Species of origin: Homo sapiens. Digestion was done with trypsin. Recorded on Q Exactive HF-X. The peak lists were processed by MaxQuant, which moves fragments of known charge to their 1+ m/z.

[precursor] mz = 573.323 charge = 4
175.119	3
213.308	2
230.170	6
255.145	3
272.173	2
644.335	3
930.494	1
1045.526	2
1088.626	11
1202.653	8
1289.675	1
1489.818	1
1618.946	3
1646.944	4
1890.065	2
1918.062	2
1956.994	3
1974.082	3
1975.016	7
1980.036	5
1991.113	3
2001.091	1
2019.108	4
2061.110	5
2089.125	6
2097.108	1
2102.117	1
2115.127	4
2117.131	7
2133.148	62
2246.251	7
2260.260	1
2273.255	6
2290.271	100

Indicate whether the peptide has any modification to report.
Yes, this peptide has a TMT 6/10/11-plex tag on the N-terminus, a TMT 6/10/11-plex tag on K6 and a TMT 6/10/11-plex tag on K9.

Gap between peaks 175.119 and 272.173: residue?
The gap amounts to 97.054; the matching residue is proline (P) at residue mass 97.053.

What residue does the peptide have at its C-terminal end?
Arginine, written R.

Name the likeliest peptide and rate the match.
(tmt)-SNQNGK(tmt)DSK(tmt)PSSTPR
Probability: 99%

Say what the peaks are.
y1 at 175.119, tag ion at 230.170, y2-NH3 at 255.145, y2 at 272.173, y6 at 644.335, y8 at 1088.626, b7 at 1202.653, b8 at 1289.675, a9 at 1618.946, b9 at 1646.944, a12 at 1890.065, b12 at 1918.062, y14 at 1974.082, a13 at 1991.113, b13-H2O at 2001.091, b13 at 2019.108, prec at 2290.271

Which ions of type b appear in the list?
b7, b8, b9, b12 and b13.

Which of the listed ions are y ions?
y1, y2, y6, y8 and y14.